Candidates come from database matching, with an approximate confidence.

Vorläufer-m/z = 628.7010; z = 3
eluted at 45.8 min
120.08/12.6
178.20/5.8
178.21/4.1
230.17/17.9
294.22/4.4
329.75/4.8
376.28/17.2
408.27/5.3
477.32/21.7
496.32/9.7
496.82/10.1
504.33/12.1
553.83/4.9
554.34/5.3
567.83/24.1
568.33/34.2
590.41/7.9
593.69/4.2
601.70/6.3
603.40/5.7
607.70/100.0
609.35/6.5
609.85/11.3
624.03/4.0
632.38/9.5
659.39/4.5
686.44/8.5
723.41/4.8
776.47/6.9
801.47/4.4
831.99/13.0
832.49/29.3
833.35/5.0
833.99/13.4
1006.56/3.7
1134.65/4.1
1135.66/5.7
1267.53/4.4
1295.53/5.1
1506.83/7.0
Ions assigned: 376.28 -> y1 +K(+229.16), 504.33 -> y2 +Q, 603.40 -> y3 +V, 294.22 -> b1^2+ +(+229.16)-K(+229.16), 408.27 -> b3^2+ +VE, 1134.65 -> b6 +GFD, 567.83 -> b6^2+, 686.44 -> y4-CH4SO, 801.47 -> y5-CH4SO, 120.08 -> F immonium, 230.17 -> intact tag, 1135.66 -> b6 iso1
Best hit: (+229.16)-K(+229.16)VEGFDM(+15.99)VQK(+229.16)
Confidence in the match: 0.99
Also possible: -
Calculated monoisotopic mass: 1883.0795 Da; Error: +0.9 ppm; Cleavages seen: 6 of 9; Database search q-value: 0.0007; Source protein: Perilipin-2 (Plin2, P43883); Stretches of unproven order: V2-E3, G4-D6

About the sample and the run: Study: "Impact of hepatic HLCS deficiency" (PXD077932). Taxon: Mus musculus. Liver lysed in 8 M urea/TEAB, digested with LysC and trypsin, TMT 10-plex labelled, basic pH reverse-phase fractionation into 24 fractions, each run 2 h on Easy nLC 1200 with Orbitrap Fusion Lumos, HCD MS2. Experimental condition: run type: fraction series; material: liver; genotype: Hlcs floxed; time: 24 h fasted; tmt mix: eGFP-injected control and iCre-injected Hlcs liver knockout; fraction: 8. The protein sample was treated with trypsin for digestion. Tandem mass spectra were obtained on Orbitrap Fusion Lumos by means of HCD fragmentation.